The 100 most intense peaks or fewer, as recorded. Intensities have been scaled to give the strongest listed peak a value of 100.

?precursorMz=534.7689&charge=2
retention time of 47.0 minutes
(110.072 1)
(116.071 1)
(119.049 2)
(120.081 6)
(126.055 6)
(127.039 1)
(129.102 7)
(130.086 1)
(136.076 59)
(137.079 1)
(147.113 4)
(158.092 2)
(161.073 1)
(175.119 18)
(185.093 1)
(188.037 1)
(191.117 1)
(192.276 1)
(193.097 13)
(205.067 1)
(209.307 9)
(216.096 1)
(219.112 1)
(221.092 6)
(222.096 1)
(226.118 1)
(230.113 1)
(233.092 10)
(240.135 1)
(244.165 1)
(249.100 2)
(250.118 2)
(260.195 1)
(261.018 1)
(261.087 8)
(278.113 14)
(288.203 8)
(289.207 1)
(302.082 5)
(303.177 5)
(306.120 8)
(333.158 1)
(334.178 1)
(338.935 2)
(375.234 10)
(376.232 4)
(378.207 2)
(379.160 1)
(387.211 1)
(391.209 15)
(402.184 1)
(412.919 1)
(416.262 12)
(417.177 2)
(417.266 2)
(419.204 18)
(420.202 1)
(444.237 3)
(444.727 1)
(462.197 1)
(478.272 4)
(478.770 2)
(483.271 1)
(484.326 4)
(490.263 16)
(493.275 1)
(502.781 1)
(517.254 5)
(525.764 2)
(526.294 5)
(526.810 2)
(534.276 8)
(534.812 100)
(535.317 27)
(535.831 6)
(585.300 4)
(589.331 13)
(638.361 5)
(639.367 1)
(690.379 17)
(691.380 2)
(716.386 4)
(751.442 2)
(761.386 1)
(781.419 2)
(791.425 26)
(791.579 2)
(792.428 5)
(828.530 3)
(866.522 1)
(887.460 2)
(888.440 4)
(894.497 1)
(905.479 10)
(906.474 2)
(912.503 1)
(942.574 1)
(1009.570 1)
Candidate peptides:
- YNTTVDSLR [0.99]
Modified residues: none; Mass error: -1.4 ppm; Intensity explained: 37%; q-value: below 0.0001; Protein match: Peptidoglycan endopeptidase (BSQ49_11125, A0A3S6QRJ6); Species: Liquorilactobacillus hordei; Neutral mass: 1067.523 Da
Assigned peaks: 136.076 immonium Y, 137.079 immonium Y isotope, 158.092 y1-NH3+, 175.119 y1+, 216.096 int NT, 250.118 a2+, 261.087 b2-NH3+, 278.113 b2+, 288.203 y2+, 289.207 y2+ isotope, 375.234 y3+, 379.160 b3+, 387.211 y7-H2O++, 444.237 y8-H2O++, 444.727 y8-NH3++, 462.197 b4-H2O+, 490.263 y4+, 525.764 p-H2O++, 589.331 y5+, 690.379 y6+, 691.380 y6+ isotope, 791.425 y7+, 792.428 y7+ isotope, 887.460 y8-H2O+, 888.440 y8-NH3+

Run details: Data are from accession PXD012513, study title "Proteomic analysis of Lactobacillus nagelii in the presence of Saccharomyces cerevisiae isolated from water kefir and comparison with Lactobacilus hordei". Sample conditions: organism: Liquorilactobacillus hordei; strain: TMW 1.1822; material: whole culture cells; treatment: none (single culture); time: 10 hour; medium: water kefir medium. Protease: trypsin. Instrument used: Q Exactive HF. Fragmentation used: HCD.